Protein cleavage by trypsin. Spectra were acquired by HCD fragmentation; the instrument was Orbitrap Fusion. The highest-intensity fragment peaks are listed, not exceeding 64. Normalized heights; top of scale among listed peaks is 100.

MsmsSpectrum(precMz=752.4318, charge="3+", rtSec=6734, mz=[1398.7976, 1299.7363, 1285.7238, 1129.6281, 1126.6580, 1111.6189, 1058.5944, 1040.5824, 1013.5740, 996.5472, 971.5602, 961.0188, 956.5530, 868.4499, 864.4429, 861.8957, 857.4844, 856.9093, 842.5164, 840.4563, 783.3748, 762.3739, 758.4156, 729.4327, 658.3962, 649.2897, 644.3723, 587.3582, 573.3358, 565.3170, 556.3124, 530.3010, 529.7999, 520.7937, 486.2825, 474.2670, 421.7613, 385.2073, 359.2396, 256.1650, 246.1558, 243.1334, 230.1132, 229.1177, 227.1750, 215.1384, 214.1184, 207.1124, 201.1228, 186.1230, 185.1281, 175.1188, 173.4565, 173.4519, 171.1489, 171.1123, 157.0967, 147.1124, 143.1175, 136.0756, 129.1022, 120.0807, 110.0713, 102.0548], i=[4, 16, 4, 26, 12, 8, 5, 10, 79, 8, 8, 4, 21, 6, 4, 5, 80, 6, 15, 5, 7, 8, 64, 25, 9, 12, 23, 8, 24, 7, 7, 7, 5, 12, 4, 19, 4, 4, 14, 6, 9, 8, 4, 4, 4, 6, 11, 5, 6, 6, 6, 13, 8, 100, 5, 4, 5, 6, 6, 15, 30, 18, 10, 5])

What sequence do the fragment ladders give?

A precursor at m/z 752.4318 with charge 3+ means a neutral mass of 2254.274 Da.

Stepping through the y ions from the C-terminus, beginning from water plus a proton (19.018):
y1 175.1188: +156.1010 = R
y2 246.1558: +71.0370 = A
y3 359.2396: +113.0838 = L/I
y5 573.3358: +214.0962 = possibly D + V (order not shown)
y6 644.3723: +71.0365 = A
y7 758.4156: +114.0433 = N
y8 857.4844: +99.0688 = V
y9 956.5530: +99.0686 = V
y10 1013.5740: +57.0210 = G
y11 1126.6580: +113.0840 = L/I
MH+ - last y ion: 1128.62 = residues not identified by this step

b series, read from the N-terminus, starting from a proton (1.007):
b ion 587.3582: +586.3509 = residues not identified by this step
b ion 658.3962: +71.0380 = A
b ion 729.4327: +71.0365 = A
b ion 842.5164: +113.0837 = L/I
b ion 971.5602: +129.0438 = E
b ion 1058.5944: +87.0342 = S
b ion 1129.6281: +71.0337 = A
b ion 1299.7363: +170.1082 = possibly A + V, or G + L/I (order not shown)
b ion 1398.7976: +99.0613 = V

Partial sequence: [586.3509 Da]AALESALGVVNA[214.0962 Da]LAR. Each L may be isoleucine.

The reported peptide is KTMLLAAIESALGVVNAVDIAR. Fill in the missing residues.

586.3509: KTMLL, 586.351 by calculation
214.0962: VD, 214.095 by calculation
Peptide mass: 2254.272 Da (calculated).

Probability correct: 0.99
Annotated peaks:
* 857.4844 = y8
* 1013.5740 = y10
* 758.4156 = y7
* 129.1022 = int(GV-CO)
* 1129.6281 = b11
* 729.4327 = b7
* 573.3358 = y5
* 644.3723 = y6
* 956.5530 = y9
* 1299.7363 = b13
* 842.5164 = b8
* 359.2396 = y3
* 175.1188 = y1
* 1126.6580 = y11
* 520.7937 = b10-H2O(2+)
* 214.1184 = int(VN)
* 1040.5824 = b10-H2O
* 658.3962 = b6
* 246.1558 = y2
* 243.1334 = int(IE)
* 587.3582 = b5
* 1111.6189 = b11-H2O
* 971.5602 = b9
* 996.5472 = y10-NH3
* 565.3170 = b11(2+)
* 556.3124 = y5-NH3
* 186.1230 = int(VN-CO)
* 215.1384 = int(IE-CO)
* 143.1175 = int(LG-CO)
* 185.1281 = int(LA)
* 256.1650 = int(LAA)
* 201.1228 = int(DI-CO)
* 157.0967 = int(GV)
* 102.0548 = immonium E
* 1058.5944 = b10
* 840.4563 = y8-NH3
* 529.7999 = b10(2+)
* 227.1750 = int(LL)
* 171.1123 = int(LG)
* 229.1177 = int(DI)
* 486.2825 = b9(2+)
* 421.7613 = b8(2+)
* 1398.7976 = b14
* 385.2073 = int(AAIE)